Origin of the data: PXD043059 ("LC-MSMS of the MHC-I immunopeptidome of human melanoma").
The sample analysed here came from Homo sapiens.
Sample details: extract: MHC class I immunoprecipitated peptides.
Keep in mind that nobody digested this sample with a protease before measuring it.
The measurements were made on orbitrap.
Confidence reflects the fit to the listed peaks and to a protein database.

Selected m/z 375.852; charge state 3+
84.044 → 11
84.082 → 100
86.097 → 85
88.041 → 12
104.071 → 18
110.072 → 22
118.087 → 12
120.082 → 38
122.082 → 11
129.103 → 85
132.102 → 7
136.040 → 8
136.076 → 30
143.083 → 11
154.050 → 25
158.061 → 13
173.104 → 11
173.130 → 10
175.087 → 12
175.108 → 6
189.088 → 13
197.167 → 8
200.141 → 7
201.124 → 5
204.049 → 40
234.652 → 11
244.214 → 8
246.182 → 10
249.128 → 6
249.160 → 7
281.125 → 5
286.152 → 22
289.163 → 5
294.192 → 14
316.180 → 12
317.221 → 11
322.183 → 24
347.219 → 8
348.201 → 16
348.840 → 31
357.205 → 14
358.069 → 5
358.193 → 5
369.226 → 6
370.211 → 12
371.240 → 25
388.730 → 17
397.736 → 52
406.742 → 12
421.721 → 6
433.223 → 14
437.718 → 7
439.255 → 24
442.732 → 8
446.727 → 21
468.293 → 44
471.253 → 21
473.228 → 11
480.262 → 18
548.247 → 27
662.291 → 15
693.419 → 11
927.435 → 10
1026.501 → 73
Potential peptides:
#1 REFDNM[Oxidation]AKV | probable, 90%
Intensity explained: 22%
Protein match: Transcription elongation factor A protein-like 4 (TCEAL4, Q96EI5)
Position in protein: 157-165
Order not shown by the fragments: R1-E2
Fragment assignments:
84.044 → 11 (Imm-E-H2O)
84.082 → 100 (Imm-K-NH3)
86.097 → 85 (n/a)
88.041 → 12 (Imm-D)
104.071 → 18 (n/a)
110.072 → 22 (n/a)
118.087 → 12 (y1)
120.082 → 38 (Imm-F)
122.082 → 11 (n/a)
129.103 → 85 (n/a)
132.102 → 7 (n/a)
136.040 → 8 (n/a)
136.076 → 30 (n/a)
143.083 → 11 (n/a)
154.050 → 25 (n/a)
158.061 → 13 (n/a)
173.104 → 11 (n/a)
173.130 → 10 (n/a)
175.087 → 12 (n/a)
175.108 → 6 (n/a)
189.088 → 13 (n/a)
197.167 → 8 (n/a)
200.141 → 7 (n/a)
201.124 → 5 (n/a)
204.049 → 40 (n/a)
234.652 → 11 (n/a)
244.214 → 8 (n/a)
246.182 → 10 (y2)
249.128 → 6 (n/a)
249.160 → 7 (n/a)
281.125 → 5 (n/a)
286.152 → 22 (b2)
289.163 → 5 (n/a)
294.192 → 14 (n/a)
316.180 → 12 (n/a)
317.221 → 11 (y3)
322.183 → 24 (n/a)
347.219 → 8 (n/a)
348.201 → 16 (n/a)
348.840 → 31 (n/a)
357.205 → 14 (n/a)
358.069 → 5 (n/a)
358.193 → 5 (n/a)
369.226 → 6 (n/a)
370.211 → 12 (n/a)
371.240 → 25 (n/a)
388.730 → 17 (n/a)
397.736 → 52 (n/a)
406.742 → 12 (n/a)
421.721 → 6 (n/a)
433.223 → 14 (b3)
437.718 → 7 (n/a)
439.255 → 24 (n/a)
442.732 → 8 (n/a)
446.727 → 21 (n/a)
468.293 → 44 (n/a)
471.253 → 21 (n/a)
473.228 → 11 (n/a)
480.262 → 18 (n/a)
548.247 → 27 (b4)
662.291 → 15 (b5)
693.419 → 11 (n/a)
927.435 → 10 (n/a)
1026.501 → 73 (n/a)